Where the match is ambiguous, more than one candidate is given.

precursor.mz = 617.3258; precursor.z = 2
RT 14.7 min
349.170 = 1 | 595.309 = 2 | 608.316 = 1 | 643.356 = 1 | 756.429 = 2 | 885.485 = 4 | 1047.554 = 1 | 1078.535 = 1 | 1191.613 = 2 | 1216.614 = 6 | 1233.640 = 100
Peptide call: RGTTVQLEC[Propionamide]R (90%)
Mods: propionamide on C9
Molecular formula: C49H88N18O17S
Mass error: +6.1 ppm
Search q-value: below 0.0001
Protein: Neurofascin (NFASC, O94856)
Position in protein: 535-544
Species: Homo sapiens
Precursor neutral mass: 1232.637 Da
Assignments: y2 349.170, b6 643.356, b7 756.429, b8 885.485, precursor-H2O^2+ 608.316, precursor 1233.640

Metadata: Biological source: Homo sapiens. Experimental condition: material: cerebral cortex; clinical group: Alzheimer disease; extract: sarkosyl-insoluble fraction. enzyme=trypsin. Note that the instrument was timsTOF Pro.